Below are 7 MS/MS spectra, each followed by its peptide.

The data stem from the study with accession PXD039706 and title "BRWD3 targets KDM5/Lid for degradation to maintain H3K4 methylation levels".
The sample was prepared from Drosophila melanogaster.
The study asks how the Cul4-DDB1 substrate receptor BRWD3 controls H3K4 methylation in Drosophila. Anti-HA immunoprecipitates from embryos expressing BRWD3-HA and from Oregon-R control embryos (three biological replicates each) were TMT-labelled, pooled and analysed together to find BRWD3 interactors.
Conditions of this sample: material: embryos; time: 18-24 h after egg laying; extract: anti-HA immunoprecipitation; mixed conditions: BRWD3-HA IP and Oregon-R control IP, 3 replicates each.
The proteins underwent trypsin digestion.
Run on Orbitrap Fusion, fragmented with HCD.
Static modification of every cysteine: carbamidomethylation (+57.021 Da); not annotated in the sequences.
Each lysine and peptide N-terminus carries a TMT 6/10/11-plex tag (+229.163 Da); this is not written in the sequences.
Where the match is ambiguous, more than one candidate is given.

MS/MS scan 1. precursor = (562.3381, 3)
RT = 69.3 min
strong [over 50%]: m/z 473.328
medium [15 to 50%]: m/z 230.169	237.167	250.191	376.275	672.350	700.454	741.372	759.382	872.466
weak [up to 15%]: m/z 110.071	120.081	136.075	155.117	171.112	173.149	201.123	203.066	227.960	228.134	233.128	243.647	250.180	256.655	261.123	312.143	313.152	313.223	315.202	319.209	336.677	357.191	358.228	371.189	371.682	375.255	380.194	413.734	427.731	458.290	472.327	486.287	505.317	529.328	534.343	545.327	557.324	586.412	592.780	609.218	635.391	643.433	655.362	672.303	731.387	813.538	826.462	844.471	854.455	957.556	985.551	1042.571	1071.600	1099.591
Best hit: QQADSLLGGLPK (99%)
Mods: only the fixed ones
Theoretical neutral mass: 1683.9925 Da
Backbone bonds with an ion: 11 of 11
Neutral mass: 1683.992 Da
Order taken from the database: none
Labelled peaks: {"473.328": "y2", "759.382": "b5", "872.466": "b6", "672.350": "b4", "376.275": "y1", "230.169": "tag ion", "741.372": "b5-H2O", "237.167": "y2(2+)", "700.454": "y5", "486.287": "b2", "844.471": "a6", "358.228": "b1", "1099.591": "b9", "557.324": "b3", "854.455": "b6-H2O", "228.134": "internal LGG", "643.433": "y4", "731.387": "a5", "1042.571": "b8", "171.112": "internal LG", "813.538": "y6", "985.551": "b7", "529.328": "a3", "201.123": "internal SL", "957.556": "a7", "458.290": "a2", "586.412": "y3", "203.066": "internal DS", "1071.600": "a9"}

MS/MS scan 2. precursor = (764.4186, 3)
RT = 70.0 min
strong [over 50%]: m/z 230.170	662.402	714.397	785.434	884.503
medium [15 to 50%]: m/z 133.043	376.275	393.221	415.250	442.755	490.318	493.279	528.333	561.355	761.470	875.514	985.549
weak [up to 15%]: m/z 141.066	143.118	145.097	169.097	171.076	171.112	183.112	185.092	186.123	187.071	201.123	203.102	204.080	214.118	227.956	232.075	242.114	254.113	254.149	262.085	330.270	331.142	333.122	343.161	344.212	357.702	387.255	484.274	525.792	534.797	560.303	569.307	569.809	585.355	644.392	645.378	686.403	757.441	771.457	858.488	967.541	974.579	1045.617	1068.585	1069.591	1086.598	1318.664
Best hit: NAIGEAVTTCAVNVTANK (99%)
Mods: only the fixed ones
Theoretical neutral mass: 2290.2357 Da
Backbone bonds with an ion: 17 of 17
Neutral mass: 2290.234 Da
Order taken from the database: none
Labelled peaks: {"785.434": "b6", "662.402": "y4", "714.397": "b5", "884.503": "b7", "230.170": "tag ion", "561.355": "y3", "490.318": "y2", "875.514": "y6", "528.333": "b3", "376.275": "y1", "133.043": "C(cam) immonium", "415.250": "b2", "985.549": "b8", "761.470": "y5", "214.118": "internal VN", "186.123": "internal VN-CO", "1069.591": "b9-H2O+i", "585.355": "b4", "1068.585": "b9-H2O", "232.075": "internal CA", "858.488": "y6-NH3", "974.579": "y7", "967.541": "b8-H2O", "185.092": "internal TT-H2O", "333.122": "internal TCA", "686.403": "a5", "262.085": "internal TC", "204.080": "internal CA-CO", "187.071": "internal GE", "344.212": "b1", "171.112": "internal IG", "201.123": "internal VT", "143.118": "internal IG-CO", "757.441": "a6", "645.378": "y4-NH3", "387.255": "a2", "1086.598": "b9", "331.142": "internal CAV", "644.392": "y4-H2O", "183.112": "internal VT-H2O", "203.102": "internal TT", "1045.617": "y8"}

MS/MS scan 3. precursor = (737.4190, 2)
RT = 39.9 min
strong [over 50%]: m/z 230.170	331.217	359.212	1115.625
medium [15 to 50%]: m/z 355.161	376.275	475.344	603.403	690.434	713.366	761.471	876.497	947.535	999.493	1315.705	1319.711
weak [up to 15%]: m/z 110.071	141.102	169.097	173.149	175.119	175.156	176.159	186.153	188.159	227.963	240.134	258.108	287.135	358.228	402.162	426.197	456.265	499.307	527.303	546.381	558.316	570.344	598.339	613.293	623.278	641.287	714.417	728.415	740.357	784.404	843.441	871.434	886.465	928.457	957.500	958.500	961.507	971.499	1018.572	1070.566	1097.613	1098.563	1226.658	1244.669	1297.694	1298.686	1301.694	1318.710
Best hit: EPAADASGAVK (99%)
Mods: only the fixed ones
Theoretical neutral mass: 1472.8241 Da
Backbone bonds with an ion: 10 of 10
Neutral mass: 1472.823 Da
Order taken from the database: none
Labelled peaks: {"230.170": "tag ion", "359.212": "b1", "331.217": "a1", "1115.625": "y10", "376.275": "y1", "761.471": "y6", "713.366": "b5", "690.434": "y5", "603.403": "y4", "999.493": "b9", "475.344": "y2", "876.497": "y7", "355.161": "internal PAAD", "947.535": "y8", "527.303": "b3", "928.457": "b8", "169.097": "internal PA", "1098.563": "b10", "784.404": "b6", "546.381": "y3", "598.339": "b4", "1018.572": "y9", "456.265": "b2", "141.102": "internal PA-CO", "871.434": "b7", "499.307": "a3", "240.134": "internal PAA", "971.499": "a9", "728.415": "precursor-H2O(2+)", "1097.613": "y10-H2O", "570.344": "a4", "558.316": "y10(2+)", "426.197": "internal PAADA", "258.108": "internal AAD", "1070.566": "a10", "843.441": "a7", "287.135": "internal ASGA"}

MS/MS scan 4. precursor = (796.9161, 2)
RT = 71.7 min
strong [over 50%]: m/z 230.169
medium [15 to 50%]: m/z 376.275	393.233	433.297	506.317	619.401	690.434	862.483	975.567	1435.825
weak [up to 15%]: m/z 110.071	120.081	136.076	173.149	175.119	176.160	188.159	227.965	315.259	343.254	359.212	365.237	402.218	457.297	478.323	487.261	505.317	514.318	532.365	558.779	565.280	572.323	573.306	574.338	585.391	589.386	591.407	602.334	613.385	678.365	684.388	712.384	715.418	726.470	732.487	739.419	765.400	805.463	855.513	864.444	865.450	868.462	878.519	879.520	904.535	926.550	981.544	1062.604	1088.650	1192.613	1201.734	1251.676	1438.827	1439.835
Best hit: GDYIWIEPASGR (90%)
Mods: only the fixed ones
Theoretical neutral mass: 1591.8197 Da
Backbone bonds with an ion: 6 of 11
Neutral mass: 1591.818 Da
Order taken from the database: G1-D2, I6-E7, P8-G11
Labelled peaks: {"230.169": "tag ion", "487.261": "y5", "402.218": "b2", "678.365": "b4", "175.119": "y1", "565.280": "b3", "136.076": "Y immonium", "864.444": "b5"}

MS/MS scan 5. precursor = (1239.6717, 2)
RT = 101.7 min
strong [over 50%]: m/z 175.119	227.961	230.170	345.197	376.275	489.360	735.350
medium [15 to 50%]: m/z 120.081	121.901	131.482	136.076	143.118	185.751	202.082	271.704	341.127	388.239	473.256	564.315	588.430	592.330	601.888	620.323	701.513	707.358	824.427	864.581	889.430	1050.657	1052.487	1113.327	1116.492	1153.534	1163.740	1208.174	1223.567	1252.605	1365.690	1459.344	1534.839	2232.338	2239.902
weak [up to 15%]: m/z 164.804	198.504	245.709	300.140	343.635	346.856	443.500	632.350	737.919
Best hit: DAGFDM(+15.99)AYTVLGQYLVLK (99%)
Mods: oxidation on M6
Theoretical neutral mass: 2477.3282 Da
Backbone bonds with an ion: 10 of 17
Neutral mass: 2477.329 Da
Order taken from the database: A2-G3, M6-Y8, T9-Q13
Labelled peaks: {"376.275": "y1", "735.350": "b5", "230.170": "tag ion", "489.360": "y2", "345.197": "b1", "473.256": "b3", "136.076": "Y immonium", "592.330": "a4", "388.239": "a2", "120.081": "F immonium", "1052.487": "b8-CH4SO", "707.358": "a5", "588.430": "y3", "1252.605": "b10-CH4SO", "620.323": "b4", "701.513": "y4", "1153.534": "b9-CH4SO", "1365.690": "b11-CH4SO", "1116.492": "b8", "889.430": "b7-CH4SO", "864.581": "y5"}

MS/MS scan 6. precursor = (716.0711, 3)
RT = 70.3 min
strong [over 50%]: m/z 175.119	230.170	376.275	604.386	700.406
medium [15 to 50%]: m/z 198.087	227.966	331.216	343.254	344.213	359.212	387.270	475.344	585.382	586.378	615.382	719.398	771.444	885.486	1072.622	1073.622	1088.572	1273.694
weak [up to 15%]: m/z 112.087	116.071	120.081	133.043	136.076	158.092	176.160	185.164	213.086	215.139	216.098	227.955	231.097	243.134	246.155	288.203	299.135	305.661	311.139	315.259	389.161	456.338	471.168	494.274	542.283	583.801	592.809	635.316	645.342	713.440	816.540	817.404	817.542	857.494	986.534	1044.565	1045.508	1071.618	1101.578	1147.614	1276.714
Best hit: LLEDANTNTEVIEVK (99%)
Mods: only the fixed ones
Theoretical neutral mass: 2145.1935 Da
Backbone bonds with an ion: 11 of 14
Neutral mass: 2145.191 Da
Order taken from the database: N8-E10, V11-I12
Labelled peaks: {"230.170": "tag ion", "376.275": "y1", "604.386": "y3", "700.406": "b4", "771.444": "b5", "475.344": "y2", "885.486": "b6", "343.254": "b1", "586.378": "y3-H2O", "585.382": "b3", "817.542": "y5+i", "456.338": "b2", "816.540": "y5", "315.259": "a1", "986.534": "b7", "857.494": "a6"}

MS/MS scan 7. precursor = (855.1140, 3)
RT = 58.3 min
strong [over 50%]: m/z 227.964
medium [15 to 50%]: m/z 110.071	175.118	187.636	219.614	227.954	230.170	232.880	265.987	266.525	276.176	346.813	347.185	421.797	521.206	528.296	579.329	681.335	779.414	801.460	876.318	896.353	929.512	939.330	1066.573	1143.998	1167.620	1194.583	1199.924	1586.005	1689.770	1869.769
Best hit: TAYVDTSASSAITHQSNVNLVR (90%)
Mods: only the fixed ones
Theoretical neutral mass: 2562.3241 Da
Backbone bonds with an ion: 6 of 21
Neutral mass: 2562.320 Da
Order taken from the database: T1-D5, T6-I12, S16-V21
Labelled peaks: {"110.071": "H immonium", "929.512": "y8", "779.414": "b5", "1167.620": "y10", "1066.573": "y9", "801.460": "y7", "175.118": "y1", "230.170": "tag ion", "1194.583": "b10-H2O"}